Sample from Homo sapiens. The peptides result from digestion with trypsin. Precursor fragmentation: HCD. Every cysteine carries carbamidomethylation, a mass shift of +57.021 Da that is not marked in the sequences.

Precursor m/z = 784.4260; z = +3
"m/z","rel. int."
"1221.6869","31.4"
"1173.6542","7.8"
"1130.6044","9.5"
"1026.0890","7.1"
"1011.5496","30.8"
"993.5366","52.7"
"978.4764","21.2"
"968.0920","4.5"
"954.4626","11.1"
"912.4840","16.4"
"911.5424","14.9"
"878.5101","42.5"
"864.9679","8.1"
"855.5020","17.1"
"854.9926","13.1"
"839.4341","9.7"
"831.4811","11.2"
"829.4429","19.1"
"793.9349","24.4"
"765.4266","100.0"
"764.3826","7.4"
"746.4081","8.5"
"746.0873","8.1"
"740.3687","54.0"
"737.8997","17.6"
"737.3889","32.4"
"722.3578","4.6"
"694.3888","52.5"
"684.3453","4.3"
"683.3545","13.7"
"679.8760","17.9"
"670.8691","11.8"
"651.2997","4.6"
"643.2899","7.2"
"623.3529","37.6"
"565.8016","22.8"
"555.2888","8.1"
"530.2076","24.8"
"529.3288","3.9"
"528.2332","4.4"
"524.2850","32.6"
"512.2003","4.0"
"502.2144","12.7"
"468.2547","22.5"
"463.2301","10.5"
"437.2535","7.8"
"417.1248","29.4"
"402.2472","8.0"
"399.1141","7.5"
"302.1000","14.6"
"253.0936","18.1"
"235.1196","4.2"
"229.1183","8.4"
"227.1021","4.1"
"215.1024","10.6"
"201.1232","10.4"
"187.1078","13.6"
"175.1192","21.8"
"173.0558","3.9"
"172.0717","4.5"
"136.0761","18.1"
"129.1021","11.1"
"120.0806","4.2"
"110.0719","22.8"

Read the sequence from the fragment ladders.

With m/z 784.4260 and charge 3+, the precursor has a neutral mass of 2350.256 Da.

Start at 19.018 (water plus a proton) and follow the y series from the C-terminus:
y1 175.1192: +156.1014 = R
y3 437.2535: +262.1343 = a gap, perhaps V + Y
y4 524.2850: +87.0315 = S
y5 623.3529: +99.0679 = V
y6 694.3888: +71.0359 = A
y7 765.4266: +71.0378 = A
y8 878.5101: +113.0835 = L/I
y9 993.5366: +115.0265 = D
y10 1130.6044: +137.0678 = H
From the final y ion to the whole peptide (MH+): 1220.66 = a gap of unknown composition

The b ions, taken from the N-terminus, build up from a proton (1.007):
b2 173.0558: +172.0485 = a gap, perhaps D + G
b3 302.1000: +129.0442 = E
b4 417.1248: +115.0248 = D
b5 530.2076: +113.0828 = L/I
b6 643.2899: +113.0823 = L/I
b8 912.4840: +269.1941 = a gap, perhaps L/I + R
b9 1011.5496: +99.0656 = V
b11 1221.6869: +210.1373 = a gap, perhaps L/I + P

Reading, N- to C-terminus: (172.0485 Da)EDLL(269.1941 Da)V(210.1373 Da)HDLAAVS(262.1343 Da)R (unresolved stretches are given as masses). L is written for L/I.

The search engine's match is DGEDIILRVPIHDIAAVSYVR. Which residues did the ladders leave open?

172.0485: DG, 172.048 by calculation
269.1941: LR, 269.185 by calculation
210.1373: PI, 210.137 by calculation
262.1343: YV, 262.132 by calculation
Calculated mass 2350.264 Da; observed 2350.256 Da.

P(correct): 0.99
Ion assignments:
- 110.0719: imm(H)
- 136.0761: imm(Y)
- 173.0558: b2
- 175.1192: y1
- 187.1078: internal-VS
- 201.1232: internal-DI-CO
- 229.1183: internal-DI
- 253.0936: internal-HD
- 302.1000: b3
- 399.1141: b4-H2O
- 417.1248: b4
- 437.2535: y3
- 463.2301: internal-PIHD
- 502.2144: a5
- 512.2003: b5-H2O
- 524.2850: y4
- 530.2076: b5
- 565.8016: y10²⁺
- 623.3529: y5
- 643.2899: b6
- 670.8691: y12²⁺
- 679.8760: b12²⁺
- 694.3888: y6
- 737.3889: b13²⁺
- 746.0873: y20³⁺
- 765.4266: y7
- 793.9349: b14²⁺
- 829.4429: b15²⁺
- 854.9926: y15²⁺
- 855.5020: y15²⁺ M+1
- 864.9679: b16²⁺
- 878.5101: y8
- 911.5424: y16²⁺
- 912.4840: b8
- 968.0920: y17²⁺
- 993.5366: y9
- 1011.5496: b9
- 1130.6044: y10
- 1221.6869: b11